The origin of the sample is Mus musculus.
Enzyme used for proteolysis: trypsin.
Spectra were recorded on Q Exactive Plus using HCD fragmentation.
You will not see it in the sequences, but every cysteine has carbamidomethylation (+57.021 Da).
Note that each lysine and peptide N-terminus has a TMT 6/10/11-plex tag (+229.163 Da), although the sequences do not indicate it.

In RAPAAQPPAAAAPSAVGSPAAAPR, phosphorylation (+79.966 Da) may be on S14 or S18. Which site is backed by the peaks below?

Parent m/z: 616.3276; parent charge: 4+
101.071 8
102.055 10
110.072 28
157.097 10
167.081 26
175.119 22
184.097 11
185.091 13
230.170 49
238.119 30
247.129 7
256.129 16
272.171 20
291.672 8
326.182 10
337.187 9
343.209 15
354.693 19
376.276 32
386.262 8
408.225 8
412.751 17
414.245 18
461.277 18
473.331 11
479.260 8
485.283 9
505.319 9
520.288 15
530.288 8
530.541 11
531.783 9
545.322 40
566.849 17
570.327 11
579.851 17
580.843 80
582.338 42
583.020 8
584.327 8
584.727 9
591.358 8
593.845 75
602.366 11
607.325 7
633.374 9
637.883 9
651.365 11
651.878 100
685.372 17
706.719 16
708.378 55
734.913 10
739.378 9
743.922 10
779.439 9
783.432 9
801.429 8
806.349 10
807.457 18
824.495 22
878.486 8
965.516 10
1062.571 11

Putting the modification on S18 matches b14++ at 743.922, b15++ at 779.439 and y8+ at 806.349; putting it on S14 does not. The modification is on S18: RAPAAQPPAAAAPSAVGS(ph)PAAAPR.

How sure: very high, 99%
Annotation: {"175.119": "y1+", "272.171": "y2+", "343.209": "y3+", "414.245": "y4+", "485.283": "y5+", "582.338": "y6+", "291.672": "y6++", "806.349": "y8+", "824.495": "b6+", "412.751": "b6++", "461.277": "b7++", "545.322": "b9++", "580.843": "b10++", "651.878": "b12++", "743.922": "b14++", "779.439": "b15++", "326.182": "y3-NH3+", "708.378": "y8-H3PO4+", "354.693": "y8-H3PO4++", "878.486": "y10-H3PO4+", "965.516": "y11-H3PO4+", "1062.571": "y12-H3PO4+", "531.783": "y12-H3PO4++", "734.913": "b14-H2O++", "157.097": "internal VG", "167.081": "internal PS-H2O", "185.091": "internal PS", "238.119": "internal APS-H2O", "256.129": "internal APS", "337.187": "internal PPAA", "408.225": "internal PPAAA", "479.260": "internal PPAAAA", "101.071": "Imm-Q", "230.170": "tag ion"}